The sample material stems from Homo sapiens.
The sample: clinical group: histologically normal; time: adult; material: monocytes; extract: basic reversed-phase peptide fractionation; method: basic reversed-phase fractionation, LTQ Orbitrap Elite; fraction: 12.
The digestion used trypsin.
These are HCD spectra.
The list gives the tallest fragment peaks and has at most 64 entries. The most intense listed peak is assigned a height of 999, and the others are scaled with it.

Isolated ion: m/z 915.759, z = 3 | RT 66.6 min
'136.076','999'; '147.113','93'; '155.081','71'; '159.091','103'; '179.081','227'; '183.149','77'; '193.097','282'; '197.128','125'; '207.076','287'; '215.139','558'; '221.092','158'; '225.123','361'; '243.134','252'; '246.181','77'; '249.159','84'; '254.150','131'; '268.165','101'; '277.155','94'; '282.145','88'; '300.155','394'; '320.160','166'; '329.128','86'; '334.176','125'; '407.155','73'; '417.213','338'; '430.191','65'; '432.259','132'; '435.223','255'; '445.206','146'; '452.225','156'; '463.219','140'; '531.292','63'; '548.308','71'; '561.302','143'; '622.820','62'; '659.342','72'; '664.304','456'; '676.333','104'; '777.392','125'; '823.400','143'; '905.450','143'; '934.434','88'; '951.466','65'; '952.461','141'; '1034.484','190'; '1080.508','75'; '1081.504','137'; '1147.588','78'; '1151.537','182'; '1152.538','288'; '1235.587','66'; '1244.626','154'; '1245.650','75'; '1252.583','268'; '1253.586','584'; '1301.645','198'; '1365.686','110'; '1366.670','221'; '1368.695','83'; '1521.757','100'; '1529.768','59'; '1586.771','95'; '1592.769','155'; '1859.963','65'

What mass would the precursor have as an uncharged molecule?
2744.255 Da, the result of (m/z minus 1.00728) times 3.

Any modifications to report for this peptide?
Yes. Modification entry: carbamylation on the N-terminus and carbamidomethylation on C6.

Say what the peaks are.
y3 +YNR	452.225
y5 +PD	664.304
y6 +L	777.392
y7 +Q	905.450
y8 +E	1034.484
y9 +I	1147.588
y10 +P	1244.626
y10++	622.820
y11 +G	1301.645
y14 +AGY	1592.769
b1 +[+43.0058]-Y	207.076
b2 +I	320.160
a1	179.081
PAV internal	268.165
C[+57.0215]PA internal	329.128
YDQ internal	407.155
immonium Y	136.076

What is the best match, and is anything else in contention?
[+43.0058]-YIYDQC[+57.0215]PAVAGYGPIEQLPDYNR (0.99)